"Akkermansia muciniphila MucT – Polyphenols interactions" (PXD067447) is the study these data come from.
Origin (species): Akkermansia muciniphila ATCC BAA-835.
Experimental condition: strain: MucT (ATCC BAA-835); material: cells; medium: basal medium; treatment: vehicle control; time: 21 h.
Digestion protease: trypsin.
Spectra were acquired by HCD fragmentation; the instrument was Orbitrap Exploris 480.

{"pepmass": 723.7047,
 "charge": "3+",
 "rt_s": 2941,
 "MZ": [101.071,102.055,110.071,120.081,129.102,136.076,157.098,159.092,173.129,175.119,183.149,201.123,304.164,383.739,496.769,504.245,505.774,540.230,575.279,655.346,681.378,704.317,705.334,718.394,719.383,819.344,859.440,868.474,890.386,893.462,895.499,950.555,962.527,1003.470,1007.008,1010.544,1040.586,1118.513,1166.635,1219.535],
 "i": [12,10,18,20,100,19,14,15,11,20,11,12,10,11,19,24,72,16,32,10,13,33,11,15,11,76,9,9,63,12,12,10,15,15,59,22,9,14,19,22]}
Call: GVPLRQWLTDLADEAAEER, high, 99%
Mods: none
Monoisotopic mass: 2168.0862 Da
Explained intensity: 61%
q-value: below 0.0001
Protein's organism: Akkermansia muciniphila
Peak labels:
  101.07 imm Q
  102.06 imm E
  129.10 a2+
  157.10 b2+
  159.09 imm W
  175.12 y1+
  304.16 y2+
  504.25 y4+
  575.28 y5+
  704.32 y6+
  819.34 y7+
  890.39 y8+
  950.56 b8+
  1003.47 y9+
  1007.01 y17++
  1118.51 y10+
  1166.64 b10+
  1219.54 y11+